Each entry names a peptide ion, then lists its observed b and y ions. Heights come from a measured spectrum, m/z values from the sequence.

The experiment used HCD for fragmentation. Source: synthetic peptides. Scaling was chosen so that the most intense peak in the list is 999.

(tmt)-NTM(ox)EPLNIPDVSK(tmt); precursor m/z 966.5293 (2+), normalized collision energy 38
344.213	310 b1
376.276	360 y1
444.274	20 y6 2+
445.261	310 b2
463.308	320 y2
562.376	539 y3
592.296	40 b3
677.403	50 y4
721.339	130 b4
774.456	999 y5
887.540	130 y6
931.476	30 b6
1001.583	100 y7
1045.519	80 b7
1114.667	20 y8
1158.603	30 b8
1211.720	140 y9

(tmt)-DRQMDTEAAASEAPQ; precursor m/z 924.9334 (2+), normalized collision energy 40
147.076	370 y1
244.129	999 y2
315.166	60 y3
345.197	50 b1
501.298	50 b2
531.241	40 y5
553.261	290 b7 2+
588.779	340 b8 2+
624.298	350 b9 2+
629.357	10 b3
659.817	170 b10 2+
703.333	80 b11 2+
760.397	20 b4
767.854	40 b12 2+
875.424	180 b5
1105.515	50 b7
1176.552	30 b8
1247.589	30 b9
1318.626	20 b10
1405.658	10 b11
1534.701	40 b12

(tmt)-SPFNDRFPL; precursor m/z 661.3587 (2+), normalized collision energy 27
229.155	529 y2
317.202	999 b1
376.223	100 y3
473.751	669 b6 2+
503.261	60 y8 2+
532.324	749 y4
547.285	559 b7 2+
561.323	60 b3
595.811	140 b8 2+
647.351	50 y5
675.366	90 b4
790.393	500 b5
1005.515	450 y8
1093.563	70 b7

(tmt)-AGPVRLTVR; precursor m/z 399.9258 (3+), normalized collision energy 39
175.119	450 y1
274.187	60 y2
301.207	140 b1
355.729	160 b5 2+
358.229	999 b2
375.235	160 y3
412.271	80 b6 2+
420.774	20 y7 2+
449.285	100 y8 2+
455.282	40 b3
462.795	50 b7 2+
488.319	230 y4
554.350	90 b4
840.541	20 y7

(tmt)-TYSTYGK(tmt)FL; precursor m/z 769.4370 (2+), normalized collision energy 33
331.218	639 b1
494.281	390 b2
581.313	230 b3
630.355	999 b7 2+
636.428	110 y3
682.361	340 b4
693.450	410 y4
703.890	819 b8 2+
845.424	180 b5
856.513	320 y5
902.446	120 b6
957.561	250 y6
1044.593	480 y7
1207.656	559 y8